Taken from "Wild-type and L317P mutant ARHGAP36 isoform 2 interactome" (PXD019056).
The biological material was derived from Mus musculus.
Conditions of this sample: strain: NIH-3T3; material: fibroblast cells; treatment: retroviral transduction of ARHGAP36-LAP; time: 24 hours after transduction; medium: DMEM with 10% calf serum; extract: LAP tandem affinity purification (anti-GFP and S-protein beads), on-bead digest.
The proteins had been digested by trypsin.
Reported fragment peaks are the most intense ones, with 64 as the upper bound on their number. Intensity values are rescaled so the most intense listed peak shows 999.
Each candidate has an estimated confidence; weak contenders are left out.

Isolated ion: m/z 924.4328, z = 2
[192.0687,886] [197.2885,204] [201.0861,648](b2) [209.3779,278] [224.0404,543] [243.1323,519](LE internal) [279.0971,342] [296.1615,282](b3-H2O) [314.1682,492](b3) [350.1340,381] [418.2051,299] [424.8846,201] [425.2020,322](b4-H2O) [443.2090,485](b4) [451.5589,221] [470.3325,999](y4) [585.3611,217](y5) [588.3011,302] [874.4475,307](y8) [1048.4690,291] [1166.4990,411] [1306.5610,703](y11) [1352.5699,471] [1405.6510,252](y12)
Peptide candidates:
- EALEVEEC(+71.04)SSDDPIIK (90%)
PTMs: propionamide on C8 | Molecular formula: C77H126N18O32S | Monoisotopic mass: 1846.8506 Da | Matched intensity: 52% | Bonds covered: 7 of 15 | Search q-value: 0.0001 | Protein: E3 ubiquitin-protein ligase Praja-2 (Pja2, Q80U04) | Location: 345-360 | Neutral mass: 1846.851 Da | Order taken from the database: E1-A2, E6-C8, S9-D11, P13-K16
Likely also present: YDAFGEDSSSAMGIENR, 2+, precursor 924.89. Ions: b2 279.0971, b3 350.1340, y3 418.2051, y11 1166.4990, y13 1352.5699